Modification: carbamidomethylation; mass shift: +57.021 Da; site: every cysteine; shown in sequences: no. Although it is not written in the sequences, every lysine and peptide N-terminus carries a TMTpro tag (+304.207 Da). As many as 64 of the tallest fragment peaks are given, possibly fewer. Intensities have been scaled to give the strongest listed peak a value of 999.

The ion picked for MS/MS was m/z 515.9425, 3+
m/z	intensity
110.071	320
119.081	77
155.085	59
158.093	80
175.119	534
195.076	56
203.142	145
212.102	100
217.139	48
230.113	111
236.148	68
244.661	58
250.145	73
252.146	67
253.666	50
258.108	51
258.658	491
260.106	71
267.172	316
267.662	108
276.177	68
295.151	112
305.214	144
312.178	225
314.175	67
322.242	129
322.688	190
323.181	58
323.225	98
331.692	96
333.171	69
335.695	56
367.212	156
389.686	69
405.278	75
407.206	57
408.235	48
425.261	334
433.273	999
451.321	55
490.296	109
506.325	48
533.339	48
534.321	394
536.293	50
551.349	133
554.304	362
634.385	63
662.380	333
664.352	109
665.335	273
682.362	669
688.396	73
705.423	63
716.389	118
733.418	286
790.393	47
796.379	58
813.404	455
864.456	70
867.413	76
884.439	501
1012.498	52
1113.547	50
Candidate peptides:
1. QTQAMQELHR | 0.99
Modifications: only the fixed ones
Formula: C58[13C]7H109N19[15N]2O20S
Theoretical neutral mass: 1544.8054 Da
Bond coverage: 9 of 9
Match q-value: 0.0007
From protein: GTPase IMAP family member 4 (GIMAP4, Q9NUV9)
Organism: Homo sapiens
Observed mass: 1544.806 Da
What each peak is: 110.071 (immonium H), 158.093 (y1-NH3), 175.119 (y1), 212.102 (internal-TQ-H2O), 230.113 (internal-TQ), 258.108 (internal-QE), 260.106 (internal-MQ), 295.151 (y2-NH3), 305.214 (tag ion), 312.178 (y2), 333.171 (y5-NH3^2), 405.278 (a1), 407.206 (y6^2), 408.235 (y3-NH3), 425.261 (y3), 433.273 (b1), 506.325 (a2), 534.321 (b2), 536.293 (y4-H2O), 554.304 (y4), 634.385 (a3), 662.380 (b3), 664.352 (y5-H2O), 665.335 (y5-NH3), 682.362 (y5), 705.423 (a4), 716.389 (b4-NH3), 733.418 (b4), 796.379 (y6-NH3), 813.404 (y6), 864.456 (b5), 867.413 (y7-NH3), 884.439 (y7), 1012.498 (y8), 1113.547 (y9)

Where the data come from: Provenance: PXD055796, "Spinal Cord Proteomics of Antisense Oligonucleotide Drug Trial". The sample originates from Homo sapiens. Digestion enzyme: trypsin. Note that the data were acquired on Orbitrap Astral with HCD fragmentation.